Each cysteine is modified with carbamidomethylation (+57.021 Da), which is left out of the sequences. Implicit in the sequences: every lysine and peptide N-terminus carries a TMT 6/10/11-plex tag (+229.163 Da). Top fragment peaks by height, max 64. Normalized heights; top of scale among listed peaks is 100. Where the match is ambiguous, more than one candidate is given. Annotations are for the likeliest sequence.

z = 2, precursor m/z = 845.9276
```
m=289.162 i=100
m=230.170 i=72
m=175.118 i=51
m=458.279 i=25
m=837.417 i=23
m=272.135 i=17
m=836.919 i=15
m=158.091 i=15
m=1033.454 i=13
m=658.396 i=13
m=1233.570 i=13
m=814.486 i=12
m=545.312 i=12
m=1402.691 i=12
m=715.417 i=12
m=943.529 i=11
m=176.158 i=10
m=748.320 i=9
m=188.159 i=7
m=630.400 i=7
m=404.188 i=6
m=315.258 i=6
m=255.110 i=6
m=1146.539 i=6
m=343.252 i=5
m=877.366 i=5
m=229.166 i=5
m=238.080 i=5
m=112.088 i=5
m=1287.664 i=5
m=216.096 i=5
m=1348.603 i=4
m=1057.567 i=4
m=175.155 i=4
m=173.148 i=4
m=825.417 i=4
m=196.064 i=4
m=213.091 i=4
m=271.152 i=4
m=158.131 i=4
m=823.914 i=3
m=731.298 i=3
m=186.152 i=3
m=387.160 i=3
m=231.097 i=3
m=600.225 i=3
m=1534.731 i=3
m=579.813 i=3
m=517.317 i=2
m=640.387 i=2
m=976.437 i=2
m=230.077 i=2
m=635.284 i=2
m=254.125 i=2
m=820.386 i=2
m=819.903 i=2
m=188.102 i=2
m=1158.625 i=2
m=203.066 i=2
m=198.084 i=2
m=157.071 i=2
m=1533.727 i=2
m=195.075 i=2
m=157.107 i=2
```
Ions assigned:
mz,ion
175.118,y(1)
289.162,y(2)
404.188,y(3)
748.320,y(6)
877.366,y(7)
976.437,y(8)
1033.454,y(9)
1146.539,y(10)
1233.570,y(11)
1348.603,y(12)
343.252,b(1)
458.279,b(2)
545.312,b(3)
658.396,b(4)
715.417,b(5)
814.486,b(6)
943.529,b(7)
1057.567,b(8)
1158.625,b(9)
1287.664,b(10)
1402.691,b(11)
157.107,y(1)-H2O
158.091,y(1)-NH3
271.152,y(2)-H2O
272.135,y(2)-NH3
387.160,y(3)-NH3
731.298,y(6)-NH3
640.387,b(4)-H2O
315.258,a(1)
517.317,a(3)
630.400,a(4)
836.919,prec-H2O++
837.417,prec-NH3++
188.102,int(NT-CO)
203.066,int(DS)
216.096,int(NT)
230.077,int(DN)
231.097,int(TE)
112.088,immonium R-NH3
230.170,cleaved tag
Best candidate: LDSIGVENTEDNR, probability 0.99
PTMs: only the fixed ones | Molecular formula: C66[13C]4H116N19[15N]O28 | Calculated mass: 1689.8372 Da | Matched intensity: 86% | Backbone bonds with an ion: 12 of 12 | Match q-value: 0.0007 | Source protein: fructose-bisphosphate aldolase (HaLaN_32453, A0A6A0AJL3) | Protein positions: 61-73 | Stretches of unproven order: none

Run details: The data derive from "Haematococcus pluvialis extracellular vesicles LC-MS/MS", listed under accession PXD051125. Sample conditions: organism: Haematococcus pluvialis; material: extracellular vesicles from culture medium; treatment: high light (350 µmol/m2/s) and sodium acetate (45 mM) stress; extract: exosome protein extraction kit, tryptic peptides; method: TMT labelling, HPLC fractionation, LC-MS/MS. Protease: trypsin.